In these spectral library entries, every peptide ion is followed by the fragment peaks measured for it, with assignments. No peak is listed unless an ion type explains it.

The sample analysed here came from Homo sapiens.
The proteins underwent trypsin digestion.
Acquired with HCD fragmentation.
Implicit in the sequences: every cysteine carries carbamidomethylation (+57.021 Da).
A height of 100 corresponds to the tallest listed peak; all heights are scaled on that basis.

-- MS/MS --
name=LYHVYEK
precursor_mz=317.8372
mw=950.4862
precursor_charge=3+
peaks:
#1 110.072	46 imm(H)
#2 129.103	96 y1-H2O
#3 130.087	52 y1-NH3
#4 136.076	79 imm(Y)
#5 147.113	73 y1
#6 209.141	16 internal HV-CO
#7 235.143	14 internal VY-CO
#8 237.135	21 internal HV
#9 258.146	37 y2-H2O
#10 263.141	11 internal VY
#11 265.120	3 internal YE-CO
#12 273.135	29 internal YH-CO
#13 276.156	24 y2
#14 293.115	3 internal YE
#15 301.130	100 internal YH
#16 338.177	73 y5(2+)
#17 400.198	48 internal YHV
#18 411.196	4 y6-NH3(2+)
#19 414.217	10 b3
#20 419.709	49 y6(2+)
#21 439.219	38 y3
#22 529.244	11 internal HVYE
#23 538.288	64 y4
#24 563.264	7 internal YHVY
#25 675.352	22 y5
Confidence in the match: 99%

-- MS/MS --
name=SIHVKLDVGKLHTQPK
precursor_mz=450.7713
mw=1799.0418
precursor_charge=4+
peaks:
#1 110.072	30 imm(H)
#2 129.103	49 y1-H2O
#3 130.087	6 y1-NH3
#4 147.113	7 y1
#5 173.129	100 a2
#6 186.124	7 internal GK
#7 201.124	11 b2
#8 209.140	23 internal HV-CO
#9 226.156	10 y2-H2O
#10 237.135	27 internal HV
#11 244.166	34 y2
#12 251.151	5 internal IH
#13 305.670	8 y5(2+)
#14 320.172	10 b3-H2O
#15 338.183	17 b3
#16 400.740	28 y14(4+)
#17 400.990	34 y14(4+)+i
#18 437.253	11 b4
#19 446.266	5 p-H2O(4+)
#20 446.516	8 p-NH3(4+)
#21 446.768	6 b8(2+)
#22 454.770	16 y8(2+)
#23 473.273	14 y4
#24 488.300	7 y13(3+)
#25 495.298	5 y9-H2O(2+)
#26 504.305	22 y9(2+)
#27 533.984	45 y14(3+)
#28 561.819	12 y10(2+)
#29 592.324	6 y5-H2O
#30 610.333	18 y5
#31 618.364	12 y11(2+)
#32 682.409	12 y12(2+)
#33 682.909	14 y12(2+)+i
#34 723.419	14 y6
#35 731.940	5 y13(2+)
#36 732.441	5 y13(2+)+i
Confidence in the match: 99%